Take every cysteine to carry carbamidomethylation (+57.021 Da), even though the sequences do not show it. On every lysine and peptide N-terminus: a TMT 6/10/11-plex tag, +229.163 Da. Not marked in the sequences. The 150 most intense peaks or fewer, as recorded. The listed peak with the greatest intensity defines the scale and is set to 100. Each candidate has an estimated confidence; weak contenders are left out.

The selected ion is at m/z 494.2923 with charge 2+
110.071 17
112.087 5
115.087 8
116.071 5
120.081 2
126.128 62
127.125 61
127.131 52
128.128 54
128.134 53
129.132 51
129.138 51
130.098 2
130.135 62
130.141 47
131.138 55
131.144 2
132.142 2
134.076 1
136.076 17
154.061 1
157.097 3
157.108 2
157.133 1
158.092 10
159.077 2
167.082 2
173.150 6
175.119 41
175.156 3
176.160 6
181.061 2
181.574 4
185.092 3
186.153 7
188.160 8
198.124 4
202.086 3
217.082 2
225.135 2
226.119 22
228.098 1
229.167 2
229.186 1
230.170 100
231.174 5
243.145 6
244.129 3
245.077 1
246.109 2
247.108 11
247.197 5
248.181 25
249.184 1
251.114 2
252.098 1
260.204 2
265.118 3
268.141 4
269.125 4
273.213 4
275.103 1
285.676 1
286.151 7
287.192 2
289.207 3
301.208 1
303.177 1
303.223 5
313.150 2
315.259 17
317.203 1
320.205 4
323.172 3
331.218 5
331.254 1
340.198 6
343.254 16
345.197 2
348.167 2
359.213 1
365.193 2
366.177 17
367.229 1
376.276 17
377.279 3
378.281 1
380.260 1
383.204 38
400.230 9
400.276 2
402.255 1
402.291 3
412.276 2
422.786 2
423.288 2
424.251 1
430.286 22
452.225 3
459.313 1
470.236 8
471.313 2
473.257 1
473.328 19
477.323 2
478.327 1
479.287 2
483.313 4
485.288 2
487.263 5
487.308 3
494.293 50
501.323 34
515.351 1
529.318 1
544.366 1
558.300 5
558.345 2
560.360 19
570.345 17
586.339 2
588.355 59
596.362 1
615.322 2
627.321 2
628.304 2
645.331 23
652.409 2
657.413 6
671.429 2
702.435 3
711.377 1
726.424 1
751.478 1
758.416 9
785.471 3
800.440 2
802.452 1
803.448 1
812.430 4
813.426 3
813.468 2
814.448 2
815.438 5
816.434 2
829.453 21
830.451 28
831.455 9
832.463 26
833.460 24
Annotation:
mz,ion
112.087,imm. R-17
126.128,tag reporter
127.125,tag reporter
127.131,tag reporter
128.128,tag reporter
128.134,tag reporter
129.132,tag reporter
129.138,tag reporter
130.135,tag reporter
130.141,tag reporter
131.138,tag reporter
131.144,tag reporter
132.142,tag reporter iso1
157.108,y1-18
158.092,y1-17
175.119,y1
228.098,internal SAS-18
230.170,tag ion
231.174,tag ion iso1
246.109,internal SAS
286.151,y2-17
303.177,y2
313.150,internal SPQ
315.259,a1
323.172,y6^2
343.254,b1
383.204,y3-17
400.230,y3
402.291,a2
412.276,b2-18
430.286,b2
470.236,y4-17
473.328,a3
483.313,b3-18
485.288,prec-18^2
487.263,y4
494.293,prec^2
501.323,b3
558.300,y5
560.360,a4
570.345,b4-18
588.355,b4
627.321,y6-18
628.304,y6-17
645.331,y6
785.471,a6
813.468,b6
Putative peptide: ISASPQR
Match confidence: secure, 98%
Elemental formula: C39[13C]4H75N12[15N]O13; Theoretical neutral mass: 986.5712 Da; Precursor error: -1.1 ppm; Share of listed intensity explained: 70%; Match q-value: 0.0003; Precursor neutral mass: 986.570 Da; Order taken from the database: none

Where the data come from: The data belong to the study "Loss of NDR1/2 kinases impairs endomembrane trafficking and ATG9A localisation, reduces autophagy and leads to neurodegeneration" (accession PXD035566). The sample was obtained from Mus musculus. Experimental condition: strain: C57BL/6J background; material: hippocampus; time: postnatal day 20; extract: total proteome (phospho-enrichment flow-through), high-pH reversed-phase fraction; tmt mix: 5 control and 5 Ndr1/2 double knockout hippocampi; fraction: high-pH fraction 4. The proteins underwent trypsin digestion. Mass spectrometer: Orbitrap Eclipse. Fragmentation method: HCD.